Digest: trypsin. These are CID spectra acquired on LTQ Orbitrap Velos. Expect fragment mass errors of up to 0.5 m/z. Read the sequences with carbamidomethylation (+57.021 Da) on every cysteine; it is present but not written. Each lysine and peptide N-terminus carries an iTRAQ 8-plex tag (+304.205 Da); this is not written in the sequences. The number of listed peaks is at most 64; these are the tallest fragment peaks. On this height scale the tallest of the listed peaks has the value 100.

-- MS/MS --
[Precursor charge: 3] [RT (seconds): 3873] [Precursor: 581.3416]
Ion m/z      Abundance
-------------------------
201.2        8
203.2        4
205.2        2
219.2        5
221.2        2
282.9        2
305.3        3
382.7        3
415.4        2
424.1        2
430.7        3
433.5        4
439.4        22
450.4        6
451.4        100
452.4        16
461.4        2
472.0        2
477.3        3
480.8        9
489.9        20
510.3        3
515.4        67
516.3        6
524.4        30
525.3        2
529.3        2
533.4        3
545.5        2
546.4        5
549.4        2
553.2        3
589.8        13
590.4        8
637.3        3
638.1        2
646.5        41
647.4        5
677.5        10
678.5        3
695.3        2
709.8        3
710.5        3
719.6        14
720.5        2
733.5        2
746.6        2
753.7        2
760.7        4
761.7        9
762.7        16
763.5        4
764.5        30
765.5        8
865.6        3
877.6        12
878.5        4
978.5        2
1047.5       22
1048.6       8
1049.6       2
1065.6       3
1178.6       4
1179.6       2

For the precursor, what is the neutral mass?
The value is 1741.003 Da, the product of (m/z − 1.00728) and 3.

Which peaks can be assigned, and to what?
282.9 is y_2++, 439.4 is b_6++, 451.4 is y_1, 452.4 is y_1 M+1, 477.3 is b_2, 480.8 is b_7-H2O++ or y_6-H2O++, 489.9 is y_6++ or b_7++, 524.4 is b_8-H2O++, 533.4 is b_8++, 546.4 is y_2-H2O, 589.8 is b_9++, 646.5 is b_10++, 677.5 is y_3, 678.5 is y_3 M+1, 746.6 is y_4-H2O, 764.5 is b_5, 765.5 is b_5 M+1, 865.6 is y_5, 877.6 is b_6, 878.5 is b_6 M+1, 978.5 is b_7, 1047.5 is b_8-H2O, 1048.6 is b_8-H2O M+1, 1065.6 is b_8, 1178.6 is b_9, 1179.6 is b_9 M+1

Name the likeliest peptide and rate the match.
GDTGEITSLLK, probability 99%

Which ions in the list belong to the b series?
b2, b5, b6, b7, b8, b9 and b10.